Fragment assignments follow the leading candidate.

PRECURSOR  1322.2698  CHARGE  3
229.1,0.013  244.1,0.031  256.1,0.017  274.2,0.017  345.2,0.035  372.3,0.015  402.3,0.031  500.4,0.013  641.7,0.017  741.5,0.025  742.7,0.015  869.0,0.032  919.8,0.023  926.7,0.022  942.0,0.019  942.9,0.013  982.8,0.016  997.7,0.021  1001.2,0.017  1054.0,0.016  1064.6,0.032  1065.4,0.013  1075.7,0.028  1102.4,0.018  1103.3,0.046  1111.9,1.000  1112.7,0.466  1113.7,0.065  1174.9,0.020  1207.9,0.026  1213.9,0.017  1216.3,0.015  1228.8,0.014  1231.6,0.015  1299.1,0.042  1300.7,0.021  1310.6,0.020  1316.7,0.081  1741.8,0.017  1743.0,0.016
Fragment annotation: 244.1 y2 +PK | 372.3 y3 +Q | 869.0 y15++ | 926.7 y16++ +D | 1064.6 y18++ +YI | 1207.9 y32+++ | 274.2 b3 +SSV | 345.2 b4 +A | 741.5 b15++ | 919.8 b18++ +QID | 1316.7 precursor-H2O+++
Peptide call: SSVAVTNGGVEHDLDQIDYIDSCTTEEEENDVKQPK - 0.90
Molecular formula: C164H258N44O68S
Intensity explained: 14%
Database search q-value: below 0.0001
Protein: DISP complex protein LRCH3 (Lrch3, Q8BVU0)
Order not fixed by the main ion series: S1-V3, V5-D15, Q16-D18, Y19-I20, S22-K33, P35-K36

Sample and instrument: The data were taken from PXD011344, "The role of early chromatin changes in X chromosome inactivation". The material is from Mus musculus. Sample conditions: strain: TX1072 female embryonic stem cell line or derived clone; material: embryonic stem cell nuclear extract; extract: anti-FLAG immunoprecipitation, on-bead digest. Peptides were produced with trypsin as the protease. Mass spectrometer: Orbitrap Fusion. Fragmentation method: HCD. Fragments were measured at unit resolution, so match them within 0.5 m/z.